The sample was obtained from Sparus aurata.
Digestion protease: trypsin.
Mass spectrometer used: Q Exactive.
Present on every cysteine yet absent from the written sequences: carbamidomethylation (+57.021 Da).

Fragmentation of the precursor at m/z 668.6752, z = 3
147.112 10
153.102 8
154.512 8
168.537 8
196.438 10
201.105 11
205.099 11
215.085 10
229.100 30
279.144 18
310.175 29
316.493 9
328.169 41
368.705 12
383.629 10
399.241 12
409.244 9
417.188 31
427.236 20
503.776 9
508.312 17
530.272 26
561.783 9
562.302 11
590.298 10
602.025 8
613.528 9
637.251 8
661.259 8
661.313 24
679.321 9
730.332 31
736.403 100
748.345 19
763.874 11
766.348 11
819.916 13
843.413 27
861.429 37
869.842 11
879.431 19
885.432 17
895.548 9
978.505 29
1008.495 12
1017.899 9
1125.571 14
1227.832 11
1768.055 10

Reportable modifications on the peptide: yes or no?
Negative.

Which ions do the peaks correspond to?
147.11	y1
201.11	int(PM-CO)
205.10	int(FG)
229.10	int(PM)
310.18	y2
328.17	int(PMV)
368.71	y6²⁺
409.24	y3
417.19	b4-H2O
427.24	int(PMVV)
508.31	y4
530.27	b5-H2O
590.30	int(PMVVY)
661.31	b6-H2O
679.32	b6
736.40	y6
748.35	b7-H2O
766.35	b7
861.43	b8-H2O
879.43	b8
978.51	y9
1008.50	b9-H2O
1125.57	y10

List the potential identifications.
  EPAHLMSLFGGQPMVVYK (confidence 99%)

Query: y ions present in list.
y1, y2, y3, y4, y6, y9 and y10.

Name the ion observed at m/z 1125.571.
m/z 1125.571 corresponds to y10, i.e. the last 10 residues (FGGQPMVVYK), charge 1+.

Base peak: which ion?
m/z 736.403 is identified as y6, representing the last 6 residues (PMVVYK), charge 1+.